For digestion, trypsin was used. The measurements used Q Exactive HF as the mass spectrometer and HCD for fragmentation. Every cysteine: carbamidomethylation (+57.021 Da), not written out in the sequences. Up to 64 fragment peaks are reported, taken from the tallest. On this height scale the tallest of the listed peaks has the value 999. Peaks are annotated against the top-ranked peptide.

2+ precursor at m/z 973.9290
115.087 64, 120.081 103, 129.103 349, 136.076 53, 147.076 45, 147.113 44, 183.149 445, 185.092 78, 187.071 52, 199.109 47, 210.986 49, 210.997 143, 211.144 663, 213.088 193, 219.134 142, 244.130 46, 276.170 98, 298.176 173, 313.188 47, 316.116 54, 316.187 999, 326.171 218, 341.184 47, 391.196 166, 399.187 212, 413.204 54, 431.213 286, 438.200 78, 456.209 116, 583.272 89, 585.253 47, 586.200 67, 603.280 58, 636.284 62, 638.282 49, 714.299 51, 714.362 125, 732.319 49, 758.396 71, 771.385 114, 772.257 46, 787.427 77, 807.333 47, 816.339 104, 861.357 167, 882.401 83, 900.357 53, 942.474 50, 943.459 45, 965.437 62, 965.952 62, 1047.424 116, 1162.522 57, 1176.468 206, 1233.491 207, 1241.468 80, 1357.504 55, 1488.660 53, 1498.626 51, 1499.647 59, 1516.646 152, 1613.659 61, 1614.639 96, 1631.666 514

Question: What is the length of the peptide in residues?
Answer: Its length is 18 residues.

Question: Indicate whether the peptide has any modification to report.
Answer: None.

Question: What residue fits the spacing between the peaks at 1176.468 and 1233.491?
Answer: With a residue mass of 57.021, glycine (G) matches the gap of 57.023.

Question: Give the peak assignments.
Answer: y_2 +LS (219.134), y_3 +P (316.187), y_4 +D (431.213), y_7 +PSV (714.362), y_8 +G (771.385), b_2 +FK (276.170), b_3 +D (391.196), b_5 +PD (603.280), b_6 +E (732.319), b_7 +E (861.357), b_9 +GE (1047.424), b_10 +E (1176.468), b_11 +G (1233.491), b_14 +PSV (1516.646), b_15 +D (1631.666), b_15^2 (816.339), y_3-H2O (298.176), y_4-H2O (413.204), b_14-H2O (1498.626), b_15-H2O (1613.659), b_15-NH3 (1614.639), b_15-H2O^2 (807.333), internal PL-CO (183.149), internal PS (185.092), internal EG (187.071), internal PL (211.144), internal DP (213.088), internal KD (244.130), internal EEG (316.116), internal DPL (326.171), internal KDP (341.184), internal PSVD (399.187), internal KDPD (456.209), imm F (120.081)

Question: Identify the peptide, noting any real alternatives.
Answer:
- FKDPDEEGEEGPSVDPLS [99%]

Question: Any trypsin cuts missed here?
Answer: The number of missed sites is 1: after K2.

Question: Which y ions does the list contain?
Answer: y2, y3, y4, y7 and y8.